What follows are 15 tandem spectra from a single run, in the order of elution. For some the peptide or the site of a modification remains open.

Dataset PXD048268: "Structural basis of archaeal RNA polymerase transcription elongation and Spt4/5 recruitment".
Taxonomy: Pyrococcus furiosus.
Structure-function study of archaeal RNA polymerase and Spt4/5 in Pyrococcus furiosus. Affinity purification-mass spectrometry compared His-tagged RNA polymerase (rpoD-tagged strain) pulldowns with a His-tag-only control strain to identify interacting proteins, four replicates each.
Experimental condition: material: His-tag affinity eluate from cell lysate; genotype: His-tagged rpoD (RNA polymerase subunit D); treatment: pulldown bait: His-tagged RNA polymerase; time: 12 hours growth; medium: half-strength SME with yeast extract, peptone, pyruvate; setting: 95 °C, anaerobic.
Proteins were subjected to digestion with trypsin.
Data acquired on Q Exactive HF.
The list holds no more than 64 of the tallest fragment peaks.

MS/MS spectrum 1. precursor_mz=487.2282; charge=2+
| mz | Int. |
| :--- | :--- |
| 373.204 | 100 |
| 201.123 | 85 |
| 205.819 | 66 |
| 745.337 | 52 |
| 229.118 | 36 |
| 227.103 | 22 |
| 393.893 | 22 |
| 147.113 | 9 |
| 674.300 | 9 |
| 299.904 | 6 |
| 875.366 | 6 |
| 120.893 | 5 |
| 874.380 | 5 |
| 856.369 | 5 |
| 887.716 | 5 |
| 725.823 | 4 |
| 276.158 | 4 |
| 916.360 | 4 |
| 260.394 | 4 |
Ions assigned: 147.113: y1, 201.123: a2, 227.103: internal-PE, 229.118: b2, 276.158: y2, 373.204: y3, 674.300: y6, 745.337: y7, 856.369: y8-H2O, 874.380: y8
Candidate peptides:
1. VEAGEDPEK (99%)
Error: +1.9 ppm

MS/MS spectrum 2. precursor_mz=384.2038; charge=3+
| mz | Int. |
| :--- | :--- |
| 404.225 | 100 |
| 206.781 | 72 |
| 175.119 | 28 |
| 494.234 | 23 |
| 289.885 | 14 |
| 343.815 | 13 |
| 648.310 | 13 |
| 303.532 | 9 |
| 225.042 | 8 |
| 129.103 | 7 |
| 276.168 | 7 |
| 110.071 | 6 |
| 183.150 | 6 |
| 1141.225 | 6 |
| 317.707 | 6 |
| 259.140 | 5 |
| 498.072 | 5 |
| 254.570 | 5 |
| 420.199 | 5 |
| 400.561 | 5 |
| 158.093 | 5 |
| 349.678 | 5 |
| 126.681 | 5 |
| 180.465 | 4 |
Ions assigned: 110.071: immonium H, 158.093: y1-NH3, 175.119: y1, 259.140: y2-NH3, 276.168: y2, 404.225: y4, 494.234: b5, 648.310: b7
Candidate peptides:
1. VEHGAPGVGATR (90%)
Error: +0.4 ppm

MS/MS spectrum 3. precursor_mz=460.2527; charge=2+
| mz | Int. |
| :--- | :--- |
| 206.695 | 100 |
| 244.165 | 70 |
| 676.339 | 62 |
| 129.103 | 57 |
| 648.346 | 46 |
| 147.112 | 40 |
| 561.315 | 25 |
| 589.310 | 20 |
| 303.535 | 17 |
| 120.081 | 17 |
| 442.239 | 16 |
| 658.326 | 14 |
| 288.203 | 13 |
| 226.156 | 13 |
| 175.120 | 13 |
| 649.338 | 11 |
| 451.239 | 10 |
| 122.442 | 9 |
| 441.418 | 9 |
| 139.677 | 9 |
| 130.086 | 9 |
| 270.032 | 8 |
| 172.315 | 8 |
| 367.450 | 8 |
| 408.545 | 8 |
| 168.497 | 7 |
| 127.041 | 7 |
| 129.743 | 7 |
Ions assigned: 120.081: immonium F, 129.103: y1-H2O, 130.086: y1-NH3, 147.112: y1, 226.156: y2-H2O, 244.165: y2, 442.239: b4, 561.315: a5, 589.310: b5, 648.346: a6, 658.326: b6-H2O, 676.339: b6
Candidate peptides:
1. RGEVFSPK (99%)
Error: -1.6 ppm

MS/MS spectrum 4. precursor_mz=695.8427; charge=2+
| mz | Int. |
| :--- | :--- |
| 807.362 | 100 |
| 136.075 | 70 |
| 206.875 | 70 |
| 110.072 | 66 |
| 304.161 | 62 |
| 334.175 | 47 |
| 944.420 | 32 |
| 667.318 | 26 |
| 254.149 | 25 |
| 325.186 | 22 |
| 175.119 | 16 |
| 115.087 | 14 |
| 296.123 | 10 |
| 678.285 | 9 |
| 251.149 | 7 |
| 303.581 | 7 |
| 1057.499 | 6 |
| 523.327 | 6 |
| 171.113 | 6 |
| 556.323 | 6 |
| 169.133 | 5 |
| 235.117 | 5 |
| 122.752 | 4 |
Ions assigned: 110.072: immonium H, 136.075: immonium Y, 171.113: b2, 175.119: y1, 235.117: internal-HP, 251.149: internal-IH, 304.161: y2, 334.175: b3, 807.362: y6, 944.420: y7, 1057.499: y8
Candidate peptides:
1. VAYIHPYQDER (99%)
Error: +2.3 ppm

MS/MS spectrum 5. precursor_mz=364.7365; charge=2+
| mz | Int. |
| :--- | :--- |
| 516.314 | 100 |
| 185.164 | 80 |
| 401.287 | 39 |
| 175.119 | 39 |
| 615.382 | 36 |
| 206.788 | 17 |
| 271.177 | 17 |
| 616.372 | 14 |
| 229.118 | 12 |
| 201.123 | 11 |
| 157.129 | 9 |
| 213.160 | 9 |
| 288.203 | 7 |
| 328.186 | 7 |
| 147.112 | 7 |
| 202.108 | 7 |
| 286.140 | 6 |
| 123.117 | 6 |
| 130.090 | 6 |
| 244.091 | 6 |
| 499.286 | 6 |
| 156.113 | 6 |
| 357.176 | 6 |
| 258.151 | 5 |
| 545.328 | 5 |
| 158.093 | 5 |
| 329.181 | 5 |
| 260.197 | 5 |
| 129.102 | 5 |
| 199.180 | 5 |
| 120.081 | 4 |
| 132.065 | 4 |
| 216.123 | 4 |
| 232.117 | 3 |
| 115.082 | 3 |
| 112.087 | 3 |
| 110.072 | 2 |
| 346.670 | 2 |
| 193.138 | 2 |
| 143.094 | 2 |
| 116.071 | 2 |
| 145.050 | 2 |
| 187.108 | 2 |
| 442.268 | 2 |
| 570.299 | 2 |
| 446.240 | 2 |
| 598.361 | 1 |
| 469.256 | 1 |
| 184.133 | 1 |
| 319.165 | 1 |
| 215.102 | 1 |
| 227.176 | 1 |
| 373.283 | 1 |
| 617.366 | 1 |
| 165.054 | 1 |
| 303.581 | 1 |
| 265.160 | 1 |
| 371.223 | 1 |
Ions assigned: nothing assigned
Candidate peptides: no peptide assigned

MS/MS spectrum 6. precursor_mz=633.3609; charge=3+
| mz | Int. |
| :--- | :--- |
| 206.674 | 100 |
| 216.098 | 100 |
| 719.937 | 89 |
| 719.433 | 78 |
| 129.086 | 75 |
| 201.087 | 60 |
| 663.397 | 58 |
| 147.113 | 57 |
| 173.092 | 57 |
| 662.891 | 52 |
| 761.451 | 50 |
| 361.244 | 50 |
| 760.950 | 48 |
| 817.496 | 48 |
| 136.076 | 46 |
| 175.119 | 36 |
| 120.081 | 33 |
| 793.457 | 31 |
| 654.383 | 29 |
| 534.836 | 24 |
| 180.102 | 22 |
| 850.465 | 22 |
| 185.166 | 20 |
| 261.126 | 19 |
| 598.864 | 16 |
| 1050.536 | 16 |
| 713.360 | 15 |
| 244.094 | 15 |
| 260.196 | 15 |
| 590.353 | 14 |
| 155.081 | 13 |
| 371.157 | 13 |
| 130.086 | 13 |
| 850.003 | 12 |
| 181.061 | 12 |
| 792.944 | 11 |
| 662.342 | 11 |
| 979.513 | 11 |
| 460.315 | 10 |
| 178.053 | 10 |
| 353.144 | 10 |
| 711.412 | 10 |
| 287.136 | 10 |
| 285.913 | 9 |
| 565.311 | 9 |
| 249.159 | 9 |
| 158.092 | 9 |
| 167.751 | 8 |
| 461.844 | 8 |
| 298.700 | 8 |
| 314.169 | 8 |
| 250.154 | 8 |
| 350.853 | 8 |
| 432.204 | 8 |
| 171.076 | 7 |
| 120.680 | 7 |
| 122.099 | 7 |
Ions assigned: 158.092: y1-NH3, 173.092: a2, 175.119: y1, 201.087: b2, 287.136: internal-TGQ, 314.169: b3, 534.836: y9^2+, 590.353: y10-NH3^2+, 598.864: y10^2+, 654.383: y11-NH3^2+, 662.891: y11^2+, 663.397: y11^2+ isotope, 719.433: y12^2+, 719.937: y12^2+ isotope, 760.950: y13-CH4SO^2+, 761.451: y13-CH4SO^2+ isotope, 792.944: y13^2+
Candidate peptides:
1. AEIM(+15.99)LQQLTGQKPIRR (90%)
Error: +2.2 ppm

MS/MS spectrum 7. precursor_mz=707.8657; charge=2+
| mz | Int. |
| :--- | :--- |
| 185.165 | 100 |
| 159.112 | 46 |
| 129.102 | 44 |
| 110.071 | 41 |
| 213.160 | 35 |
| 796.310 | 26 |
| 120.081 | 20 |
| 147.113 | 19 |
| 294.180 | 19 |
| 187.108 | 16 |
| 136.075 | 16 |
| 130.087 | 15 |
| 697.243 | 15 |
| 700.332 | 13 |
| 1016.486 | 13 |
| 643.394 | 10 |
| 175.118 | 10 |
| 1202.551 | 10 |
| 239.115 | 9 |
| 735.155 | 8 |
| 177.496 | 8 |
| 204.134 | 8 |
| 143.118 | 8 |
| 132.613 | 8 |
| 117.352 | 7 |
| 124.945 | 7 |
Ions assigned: 110.071: immonium H, 120.081: immonium F, 129.102: y1-H2O, 130.087: y1-NH3, 147.113: y1, 185.165: a2, 213.160: b2, 294.180: y2, 643.394: y5, 1016.486: y8, 1202.551: y10
Candidate peptides:
1. IVGEDEEHVIFK (90%)
Error: +2.0 ppm

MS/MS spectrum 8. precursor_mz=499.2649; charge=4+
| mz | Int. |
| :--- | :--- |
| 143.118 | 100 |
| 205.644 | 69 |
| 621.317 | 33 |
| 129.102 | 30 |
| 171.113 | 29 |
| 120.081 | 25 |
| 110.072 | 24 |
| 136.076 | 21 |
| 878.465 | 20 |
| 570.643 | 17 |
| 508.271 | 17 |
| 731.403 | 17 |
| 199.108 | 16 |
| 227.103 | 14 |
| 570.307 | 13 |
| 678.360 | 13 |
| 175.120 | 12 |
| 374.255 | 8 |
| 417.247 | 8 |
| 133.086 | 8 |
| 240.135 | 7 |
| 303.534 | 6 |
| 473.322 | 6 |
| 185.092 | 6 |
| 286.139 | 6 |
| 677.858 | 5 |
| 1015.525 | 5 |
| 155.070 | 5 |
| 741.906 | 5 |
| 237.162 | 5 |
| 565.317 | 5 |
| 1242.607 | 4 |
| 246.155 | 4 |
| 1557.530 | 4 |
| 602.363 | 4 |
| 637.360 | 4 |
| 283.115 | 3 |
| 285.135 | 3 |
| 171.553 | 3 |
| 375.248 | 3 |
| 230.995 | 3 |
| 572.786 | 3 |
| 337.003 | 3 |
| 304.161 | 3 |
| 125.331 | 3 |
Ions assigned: 110.072: immonium H, 120.081: immonium F, 143.118: a2, 171.113: b2, 175.120: y1, 199.108: internal-PE-CO, 227.103: internal-PE, 237.162: y4^2+, 246.155: y2, 285.135: internal-HF, 286.139: b3, 374.255: y3, 473.322: y4, 508.271: y8^2+, 570.307: y14^3+, 570.643: y14^3+ isotope, 572.786: y9^2+, 602.363: y5, 621.317: y10^2+, 677.858: y11^2+, 731.403: y6, 741.906: y12^2+, 878.465: y7, 1015.525: y8
Candidate peptides:
1. GLDPEKLPEHFEEVKAR (99%)
Error: +1.8 ppm

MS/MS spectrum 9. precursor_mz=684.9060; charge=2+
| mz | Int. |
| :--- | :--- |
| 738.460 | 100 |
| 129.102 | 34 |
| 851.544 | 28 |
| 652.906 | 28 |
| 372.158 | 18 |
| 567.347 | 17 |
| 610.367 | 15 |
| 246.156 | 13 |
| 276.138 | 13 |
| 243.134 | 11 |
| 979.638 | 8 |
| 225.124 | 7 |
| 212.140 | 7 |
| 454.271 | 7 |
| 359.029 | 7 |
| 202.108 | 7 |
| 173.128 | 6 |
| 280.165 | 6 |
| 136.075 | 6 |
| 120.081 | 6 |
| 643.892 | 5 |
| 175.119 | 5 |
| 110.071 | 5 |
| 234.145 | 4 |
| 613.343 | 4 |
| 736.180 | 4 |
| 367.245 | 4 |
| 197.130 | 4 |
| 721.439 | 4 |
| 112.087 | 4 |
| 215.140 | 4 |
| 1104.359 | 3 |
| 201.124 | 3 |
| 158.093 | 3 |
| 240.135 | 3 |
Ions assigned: 112.087: immonium R-NH3, 129.102: y1-H2O, 212.140: b2-CH4SO, 276.138: b2, 367.245: internal-PRL, 567.347: b5-CH4SO, 613.343: b5-H2O, 652.906: precursor-CH4SO^2+, 721.439: y6-NH3, 738.460: y6, 851.544: y7
Candidate peptides:
1. M(+15.99)KIELPQPRLK (90%)
Error: +1.1 ppm

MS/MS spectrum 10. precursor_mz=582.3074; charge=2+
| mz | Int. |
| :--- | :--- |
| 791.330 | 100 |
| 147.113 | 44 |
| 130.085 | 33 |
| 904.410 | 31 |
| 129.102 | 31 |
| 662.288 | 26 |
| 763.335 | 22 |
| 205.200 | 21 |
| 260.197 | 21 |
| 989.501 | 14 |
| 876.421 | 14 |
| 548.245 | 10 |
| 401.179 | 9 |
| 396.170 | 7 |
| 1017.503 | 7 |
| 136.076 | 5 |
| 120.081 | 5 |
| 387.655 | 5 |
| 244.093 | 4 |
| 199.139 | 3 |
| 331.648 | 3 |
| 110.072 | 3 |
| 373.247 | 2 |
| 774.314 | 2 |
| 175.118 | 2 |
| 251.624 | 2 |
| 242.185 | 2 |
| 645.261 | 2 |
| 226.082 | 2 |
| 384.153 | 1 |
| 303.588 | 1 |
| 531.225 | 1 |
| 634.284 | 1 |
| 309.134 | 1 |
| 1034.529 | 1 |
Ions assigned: nothing assigned
Candidate peptides: unknown

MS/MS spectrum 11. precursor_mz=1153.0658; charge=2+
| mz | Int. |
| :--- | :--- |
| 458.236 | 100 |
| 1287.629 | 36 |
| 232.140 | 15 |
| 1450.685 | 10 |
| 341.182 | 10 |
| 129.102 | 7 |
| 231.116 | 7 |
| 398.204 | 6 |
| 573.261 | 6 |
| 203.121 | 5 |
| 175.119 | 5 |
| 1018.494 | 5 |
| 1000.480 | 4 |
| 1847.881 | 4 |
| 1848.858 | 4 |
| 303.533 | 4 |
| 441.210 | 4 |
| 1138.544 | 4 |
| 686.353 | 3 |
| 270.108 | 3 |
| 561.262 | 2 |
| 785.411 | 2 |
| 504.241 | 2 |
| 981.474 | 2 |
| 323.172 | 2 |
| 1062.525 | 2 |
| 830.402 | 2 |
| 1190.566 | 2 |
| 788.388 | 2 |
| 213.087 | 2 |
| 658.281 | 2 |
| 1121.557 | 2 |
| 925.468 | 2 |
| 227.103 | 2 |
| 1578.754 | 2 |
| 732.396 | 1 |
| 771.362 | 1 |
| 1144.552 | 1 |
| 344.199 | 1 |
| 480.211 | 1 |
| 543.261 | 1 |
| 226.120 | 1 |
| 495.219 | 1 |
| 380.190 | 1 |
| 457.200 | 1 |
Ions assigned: 175.119: y1, 203.121: a2, 213.087: internal-PD, 227.103: internal-PE, 231.116: b2, 232.140: y2, 270.108: internal-GPD, 341.182: internal-PDK, 344.199: b3, 398.204: internal-GPDK, 441.210: b4-NH3, 458.236: b4, 504.241: internal-PDKY, 573.261: y5, 686.353: y6, 785.411: y7, 981.474: y18^2+, 1000.480: b9-H2O, 1018.494: b9, 1062.525: y9, 1144.552: precursor-NH3^2+, 1190.566: y11, 1287.629: y12, 1450.685: y13, 1847.881: b17
Candidate peptides:
1. MVLNGPDKYPGANYVIDPEGR (99%)
Error: -1.7 ppm

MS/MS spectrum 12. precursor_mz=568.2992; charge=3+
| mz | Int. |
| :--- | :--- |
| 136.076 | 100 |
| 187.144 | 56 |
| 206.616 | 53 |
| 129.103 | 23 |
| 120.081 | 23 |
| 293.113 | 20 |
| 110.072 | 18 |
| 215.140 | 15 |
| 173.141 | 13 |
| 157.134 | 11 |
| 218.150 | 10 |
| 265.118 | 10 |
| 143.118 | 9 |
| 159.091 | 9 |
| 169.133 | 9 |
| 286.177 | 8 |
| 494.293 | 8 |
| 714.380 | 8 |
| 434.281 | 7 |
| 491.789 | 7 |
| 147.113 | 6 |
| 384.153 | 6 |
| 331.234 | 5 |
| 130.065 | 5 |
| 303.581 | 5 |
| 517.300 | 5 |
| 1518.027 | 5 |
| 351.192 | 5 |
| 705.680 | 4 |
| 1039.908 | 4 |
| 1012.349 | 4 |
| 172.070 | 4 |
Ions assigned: 129.103: y1-H2O, 136.076: immonium Y, 147.113: y1, 172.070: internal-GN, 187.144: a2, 215.140: b2, 218.150: y2, 286.177: b3, 331.234: y3, 384.153: internal-GYY, 494.293: y4, 714.380: y6
Candidate peptides:
1. TIAIQGYGNAGYYLAK (90%)
Error: +1.8 ppm

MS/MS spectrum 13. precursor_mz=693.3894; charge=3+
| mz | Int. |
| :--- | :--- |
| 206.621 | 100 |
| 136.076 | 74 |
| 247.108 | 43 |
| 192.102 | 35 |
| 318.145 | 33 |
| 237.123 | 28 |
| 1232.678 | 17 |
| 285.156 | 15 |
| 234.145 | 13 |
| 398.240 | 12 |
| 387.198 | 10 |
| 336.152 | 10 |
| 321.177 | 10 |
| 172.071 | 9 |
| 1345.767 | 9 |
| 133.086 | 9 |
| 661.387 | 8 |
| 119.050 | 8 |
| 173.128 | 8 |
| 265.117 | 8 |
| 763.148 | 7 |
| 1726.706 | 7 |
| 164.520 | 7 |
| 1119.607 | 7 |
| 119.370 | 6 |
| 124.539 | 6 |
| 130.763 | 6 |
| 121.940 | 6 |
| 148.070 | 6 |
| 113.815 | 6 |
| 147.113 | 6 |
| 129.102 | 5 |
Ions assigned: 129.102: y1-H2O, 136.076: immonium Y, 147.113: y1, 172.071: internal-GN, 234.145: y2, 237.123: a2, 247.108: b2-H2O, 265.117: b2, 285.156: internal-LGN, 318.145: b3-H2O, 321.177: y3, 336.152: b3, 398.240: internal-LGNL, 661.387: y7, 1119.607: y11, 1232.678: y12, 1345.767: y13
Candidate peptides:
1. YTALGNLILTNDKGALVSSK (90%)
Error: +2.1 ppm

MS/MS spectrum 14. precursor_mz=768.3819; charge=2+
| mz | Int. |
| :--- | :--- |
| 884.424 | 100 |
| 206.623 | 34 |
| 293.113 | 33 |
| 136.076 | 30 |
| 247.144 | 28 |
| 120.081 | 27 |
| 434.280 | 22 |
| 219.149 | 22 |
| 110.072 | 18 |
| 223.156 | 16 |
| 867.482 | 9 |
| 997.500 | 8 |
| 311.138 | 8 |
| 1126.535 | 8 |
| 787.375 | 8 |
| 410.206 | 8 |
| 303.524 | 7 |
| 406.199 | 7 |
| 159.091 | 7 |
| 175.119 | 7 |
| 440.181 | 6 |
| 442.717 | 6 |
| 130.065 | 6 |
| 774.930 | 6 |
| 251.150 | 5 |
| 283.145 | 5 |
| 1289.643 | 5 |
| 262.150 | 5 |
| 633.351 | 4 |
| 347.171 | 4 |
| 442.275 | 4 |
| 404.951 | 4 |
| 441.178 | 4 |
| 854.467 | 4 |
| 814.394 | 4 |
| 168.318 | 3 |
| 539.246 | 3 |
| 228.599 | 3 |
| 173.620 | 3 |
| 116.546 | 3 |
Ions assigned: 120.081: immonium F, 136.076: immonium Y, 175.119: y1, 219.149: a2, 247.144: b2, 262.150: y2, 283.145: internal-FY-CO, 293.113: internal-YE, 311.138: internal-FY, 406.199: internal-YEL, 410.206: b3, 440.181: internal-FYE, 442.717: y8^2+, 539.246: b4, 787.375: y7, 884.424: y8, 997.500: y9, 1126.535: y10
Candidate peptides:
1. VFYELPGGYFTSR (99%)
Error: +2.4 ppm

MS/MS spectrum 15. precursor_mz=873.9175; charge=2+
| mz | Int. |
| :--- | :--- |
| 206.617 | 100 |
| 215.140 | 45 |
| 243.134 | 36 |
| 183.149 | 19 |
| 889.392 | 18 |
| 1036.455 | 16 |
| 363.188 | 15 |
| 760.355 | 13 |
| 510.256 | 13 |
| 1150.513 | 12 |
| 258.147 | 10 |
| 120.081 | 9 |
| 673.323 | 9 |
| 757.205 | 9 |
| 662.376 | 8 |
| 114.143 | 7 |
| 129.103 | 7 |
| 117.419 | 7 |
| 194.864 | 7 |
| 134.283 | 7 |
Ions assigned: 120.081: immonium F, 129.103: y1-H2O, 215.140: a2, 243.134: b2, 258.147: y2-H2O, 363.188: y3, 510.256: y4, 673.323: y5, 760.355: y6, 889.392: y7, 1036.455: y8, 1150.513: y9
Candidate peptides:
1. LESGPLNFESYFSEK (99%)
Error: +3.2 ppm